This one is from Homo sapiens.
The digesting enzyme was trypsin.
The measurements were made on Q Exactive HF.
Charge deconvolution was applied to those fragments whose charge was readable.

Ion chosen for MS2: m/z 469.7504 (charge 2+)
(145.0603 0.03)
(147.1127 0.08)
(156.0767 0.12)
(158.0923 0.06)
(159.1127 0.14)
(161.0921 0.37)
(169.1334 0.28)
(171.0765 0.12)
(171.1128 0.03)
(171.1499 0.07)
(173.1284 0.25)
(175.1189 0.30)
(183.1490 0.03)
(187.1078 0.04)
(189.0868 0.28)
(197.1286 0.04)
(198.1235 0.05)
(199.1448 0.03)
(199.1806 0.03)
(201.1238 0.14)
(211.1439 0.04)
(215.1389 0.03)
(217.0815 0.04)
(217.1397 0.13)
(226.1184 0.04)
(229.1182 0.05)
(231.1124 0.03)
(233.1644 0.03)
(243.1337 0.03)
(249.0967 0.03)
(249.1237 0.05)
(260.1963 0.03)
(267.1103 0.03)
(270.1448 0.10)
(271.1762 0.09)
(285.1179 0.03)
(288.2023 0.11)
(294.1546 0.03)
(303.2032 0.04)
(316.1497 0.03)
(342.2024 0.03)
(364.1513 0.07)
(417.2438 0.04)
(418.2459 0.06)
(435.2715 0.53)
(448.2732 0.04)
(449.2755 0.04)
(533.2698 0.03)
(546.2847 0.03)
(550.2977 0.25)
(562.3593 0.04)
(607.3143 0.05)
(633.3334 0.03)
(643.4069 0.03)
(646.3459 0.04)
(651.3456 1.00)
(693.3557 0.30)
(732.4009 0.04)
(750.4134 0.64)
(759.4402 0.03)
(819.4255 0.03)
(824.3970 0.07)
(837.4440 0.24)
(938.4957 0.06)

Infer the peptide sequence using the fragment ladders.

For the precursor at m/z 469.7504 in charge state 2+, the neutral mass is 937.486 Da.

With water plus a proton (19.018) as the starting point, the y ladder from the C-terminus reads:
y1 175.1189: +156.1011 = R
y2 288.2023: +113.0834 = L/I
y3 435.2715: +147.0692 = F
y4 550.2977: +115.0262 = D
y5 651.3456: +101.0479 = T
y6 750.4134: +99.0678 = V
y7 837.4440: +87.0306 = S
What remains between the final y ion and the whole peptide (MH+)? 101.05 = T

The peptide comes out as TSVTDFLR, calculated mass 937.487 Da. The masses do not tell L from I, so that choice is not read from the ladders.

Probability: 0.99
Explained peaks: 175.12 y1, 288.20 y2, 435.27 y3, 550.30 y4, 651.35 y5, 750.41 y6, 837.44 y7, 189.09 b2, 158.09 y1-17, 271.18 y2-17, 418.25 y3-17, 533.27 y4-17, 633.33 y5-18, 732.40 y6-18, 171.08 b2-18, 270.14 b3-18, 161.09 a2, 938.50 p, 159.11 SV-28 internal, 173.13 VT-28 internal, 187.11 SV internal, 201.12 VT internal, 217.08 TD internal, 316.15 VTD internal, 364.15 TDF internal